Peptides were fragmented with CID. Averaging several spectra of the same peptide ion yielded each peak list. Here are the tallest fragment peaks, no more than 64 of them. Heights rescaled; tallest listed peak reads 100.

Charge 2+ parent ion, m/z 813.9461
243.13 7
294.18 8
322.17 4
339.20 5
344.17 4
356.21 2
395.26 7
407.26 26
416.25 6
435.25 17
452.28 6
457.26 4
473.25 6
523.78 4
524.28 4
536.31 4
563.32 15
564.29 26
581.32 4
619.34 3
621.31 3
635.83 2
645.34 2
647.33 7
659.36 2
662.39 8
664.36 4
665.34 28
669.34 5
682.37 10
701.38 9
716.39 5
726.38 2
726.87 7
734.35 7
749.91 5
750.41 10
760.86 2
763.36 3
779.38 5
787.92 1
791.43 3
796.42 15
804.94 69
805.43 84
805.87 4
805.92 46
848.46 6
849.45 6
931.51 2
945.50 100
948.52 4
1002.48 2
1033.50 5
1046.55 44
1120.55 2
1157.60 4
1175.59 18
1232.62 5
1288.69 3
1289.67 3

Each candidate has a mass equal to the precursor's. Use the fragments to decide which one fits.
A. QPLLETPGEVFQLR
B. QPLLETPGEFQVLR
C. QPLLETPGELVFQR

Answer: A (QPLLETPGEVFQLR).

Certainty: 0.99
What each peak is: 945.50 -> y8 | 805.43 -> parent-NH3(2+) | 804.94 -> parent-H2O(2+) | 805.92 -> parent-NH3(2+) M+1 | 1046.55 -> y9 | 665.34 -> b6-NH3 | 564.29 -> b5-NH3 | 1175.59 -> y10 | 435.25 -> b4-NH3 | 563.32 -> y4 | 682.37 -> b6 | 701.38 -> y12(2+) | 662.39 -> y5 | 243.13 -> int(LE) | 849.45 -> y7 M+1 | 452.28 -> b4 | 848.46 -> y7 | 416.25 -> y3 | 473.25 -> y8(2+) | 339.20 -> b3 | 749.91 -> y13(2+) | 664.36 -> b6-H2O | 457.26 -> int(LLET) | 1157.60 -> y10-H2O | 322.17 -> b3-NH3 | 344.17 -> int(LET) | 524.28 -> y9(2+) M+1 | 581.32 -> b5 | 523.78 -> y9(2+) | 1288.69 -> y11 | 791.43 -> y6 | 356.21 -> int(LLE) | 635.83 -> y11-H2O(2+)